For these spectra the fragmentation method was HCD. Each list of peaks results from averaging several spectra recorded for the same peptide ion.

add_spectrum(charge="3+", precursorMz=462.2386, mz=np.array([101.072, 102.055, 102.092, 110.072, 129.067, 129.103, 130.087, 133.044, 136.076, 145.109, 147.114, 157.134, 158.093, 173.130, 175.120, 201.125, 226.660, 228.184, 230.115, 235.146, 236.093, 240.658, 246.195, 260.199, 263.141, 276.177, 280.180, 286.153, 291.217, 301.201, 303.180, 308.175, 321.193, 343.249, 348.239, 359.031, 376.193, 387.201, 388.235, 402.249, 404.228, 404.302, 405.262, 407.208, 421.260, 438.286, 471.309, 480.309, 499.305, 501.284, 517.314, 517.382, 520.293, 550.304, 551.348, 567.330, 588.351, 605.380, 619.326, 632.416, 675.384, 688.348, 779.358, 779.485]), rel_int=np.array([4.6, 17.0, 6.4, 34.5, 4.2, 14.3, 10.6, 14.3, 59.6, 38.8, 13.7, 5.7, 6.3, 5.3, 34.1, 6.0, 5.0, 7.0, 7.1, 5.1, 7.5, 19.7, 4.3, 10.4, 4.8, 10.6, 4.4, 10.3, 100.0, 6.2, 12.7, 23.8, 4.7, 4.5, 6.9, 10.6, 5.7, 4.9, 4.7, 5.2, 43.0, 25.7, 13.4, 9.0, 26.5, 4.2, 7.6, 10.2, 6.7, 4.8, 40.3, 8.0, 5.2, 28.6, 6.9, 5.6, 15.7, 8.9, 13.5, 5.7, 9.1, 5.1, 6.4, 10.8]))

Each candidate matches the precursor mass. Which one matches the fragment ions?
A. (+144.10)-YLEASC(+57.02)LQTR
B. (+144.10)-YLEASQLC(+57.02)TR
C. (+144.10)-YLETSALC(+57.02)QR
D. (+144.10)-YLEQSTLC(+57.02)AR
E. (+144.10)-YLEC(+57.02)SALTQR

(E)
How many b and y ions does each candidate match? 7 for A, 5 for B, 5 for C, 4 for D and 9 for E.

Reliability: firm
Labelled peaks:
101.072	imm. Q
102.055	imm. E
133.044	imm. C(cam)
136.076	imm. Y
145.109	whole tag
158.093	y1-NH3
175.120	y1
280.180	a1
286.153	y2-NH3
303.180	y2
308.175	b1
387.201	y3-NH3
404.228	y3
421.260	b2
499.305	y4-H2O
517.314	y4
550.304	b3
588.351	y5
675.384	y6
779.358	b5-H2O